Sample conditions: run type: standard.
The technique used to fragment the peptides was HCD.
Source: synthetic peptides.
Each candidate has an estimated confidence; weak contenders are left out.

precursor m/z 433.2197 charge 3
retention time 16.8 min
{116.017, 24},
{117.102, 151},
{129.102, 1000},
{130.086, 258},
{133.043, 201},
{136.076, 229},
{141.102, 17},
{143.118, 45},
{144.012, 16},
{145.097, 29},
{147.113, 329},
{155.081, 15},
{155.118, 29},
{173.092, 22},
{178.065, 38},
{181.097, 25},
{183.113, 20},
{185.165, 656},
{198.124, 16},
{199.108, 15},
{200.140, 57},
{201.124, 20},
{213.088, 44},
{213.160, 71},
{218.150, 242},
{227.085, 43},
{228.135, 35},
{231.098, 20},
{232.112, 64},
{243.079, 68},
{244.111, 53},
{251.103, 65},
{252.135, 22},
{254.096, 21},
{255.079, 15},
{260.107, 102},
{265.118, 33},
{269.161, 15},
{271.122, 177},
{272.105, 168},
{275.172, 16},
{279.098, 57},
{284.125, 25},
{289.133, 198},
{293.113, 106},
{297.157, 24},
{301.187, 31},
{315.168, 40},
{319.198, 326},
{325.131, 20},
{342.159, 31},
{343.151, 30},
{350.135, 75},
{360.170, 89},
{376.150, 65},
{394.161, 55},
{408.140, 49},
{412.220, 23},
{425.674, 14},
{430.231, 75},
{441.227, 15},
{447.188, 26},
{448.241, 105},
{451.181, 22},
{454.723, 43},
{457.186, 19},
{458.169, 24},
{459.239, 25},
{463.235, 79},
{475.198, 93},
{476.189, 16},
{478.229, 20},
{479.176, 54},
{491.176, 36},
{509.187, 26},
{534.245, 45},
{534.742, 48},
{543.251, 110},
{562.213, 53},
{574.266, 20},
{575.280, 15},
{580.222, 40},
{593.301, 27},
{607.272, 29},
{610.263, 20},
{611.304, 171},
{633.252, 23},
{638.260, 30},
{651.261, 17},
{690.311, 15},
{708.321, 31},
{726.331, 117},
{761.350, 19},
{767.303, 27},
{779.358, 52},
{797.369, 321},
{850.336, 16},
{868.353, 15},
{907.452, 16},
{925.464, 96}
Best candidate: LVC[Carbamidomethyl]KADYETAK
Match probability: 0.99
Modifications: carbamidomethylation on C3
Monoisotopic mass: 1296.6384 Da
Explained intensity: 78%
Neutral mass: 1296.637 Da
Marked peaks: {"129.102": "y(1)-H2O+", "130.086": "y(1)-NH3+", "133.043": "imm C(cam)", "136.076": "imm Y", "145.097": "TA-CO internal", "147.113": "y(1)+", "155.081": "TA-H2O internal", "173.092": "TA internal", "185.165": "a(2)+", "200.140": "y(2)-H2O+", "201.124": "y(2)-NH3+", "213.088": "ET-H2O internal", "213.160": "b(2)+", "218.150": "y(2)+", "231.098": "ET internal", "232.112": "VC[Carbamidomethyl]-CO internal", "251.103": "DY-CO internal", "260.107": "VC[Carbamidomethyl] internal", "265.118": "YE-CO internal", "279.098": "DY internal", "289.133": "C[Carbamidomethyl]K internal", "293.113": "YE internal", "301.187": "y(3)-H2O+", "315.168": "KAD internal", "319.198": "y(3)+", "350.135": "ADY internal", "360.170": "C[Carbamidomethyl]KA internal", "376.150": "YET-H2O internal", "394.161": "YET internal", "408.140": "DYE internal", "430.231": "y(4)-H2O+", "448.241": "y(4)+", "454.723": "y(8)-NH3++", "459.239": "VC[Carbamidomethyl]KA internal", "463.235": "y(8)++", "475.198": "C[Carbamidomethyl]KAD internal", "478.229": "KADY internal", "479.176": "ADYE internal", "509.187": "DYET internal", "534.245": "y(9)-H2O++", "534.742": "y(9)-NH3++", "543.251": "y(9)++", "611.304": "y(5)+", "708.321": "y(6)-H2O+", "726.331": "y(6)+", "779.358": "y(7)-H2O+", "797.369": "y(7)+", "907.452": "y(8)-H2O+", "925.464": "y(8)+"}